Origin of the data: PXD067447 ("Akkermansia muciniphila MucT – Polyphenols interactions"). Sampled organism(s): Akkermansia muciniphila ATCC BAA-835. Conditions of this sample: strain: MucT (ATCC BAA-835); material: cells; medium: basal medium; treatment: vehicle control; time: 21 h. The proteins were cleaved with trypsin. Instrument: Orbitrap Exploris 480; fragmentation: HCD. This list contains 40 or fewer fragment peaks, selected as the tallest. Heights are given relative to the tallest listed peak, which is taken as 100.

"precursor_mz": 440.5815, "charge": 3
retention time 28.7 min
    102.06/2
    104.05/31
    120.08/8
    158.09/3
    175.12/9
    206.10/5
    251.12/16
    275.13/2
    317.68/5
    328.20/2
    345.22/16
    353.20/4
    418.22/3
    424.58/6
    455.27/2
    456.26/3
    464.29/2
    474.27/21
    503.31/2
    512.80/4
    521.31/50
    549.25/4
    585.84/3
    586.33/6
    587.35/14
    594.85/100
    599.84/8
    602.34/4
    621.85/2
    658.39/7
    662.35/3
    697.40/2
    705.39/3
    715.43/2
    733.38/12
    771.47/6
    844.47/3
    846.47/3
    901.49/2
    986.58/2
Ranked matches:
1. MFNRLALEGLR, 0.99
Chemical formula: C58H98N18O15S; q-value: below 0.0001; Protein match: Vitamin B12-dependent ribonucleotide reductase (Amuc_1970, B2UNR7); Position in protein: 730-740; Organism: Akkermansia muciniphila; Observed mass: 1318.723 Da; Residues whose order the peaks leave open: G9-L10
Labelled peaks: y10^2 at 594.85; y9^2 at 521.31; Imm-M at 104.05; y4 at 474.27; y3 at 345.22; a2 at 251.12; y5 at 587.35; b6 at 733.38; y1 at 175.12; Imm-F at 120.08; y6 at 658.39; y7 at 771.47; y10-NH3^2 at 586.33; y9-NH3^2 at 512.80; b5 at 662.35; y10-H2O^2 at 585.84; b7 at 846.47; internal FNR at 418.22; y4-H2O at 456.26; a6 at 705.39; y1-NH3 at 158.09; y8^2 at 464.29; b4^2 at 275.13; internal NRLA at 455.27; y3-NH3 at 328.20; Imm-E at 102.06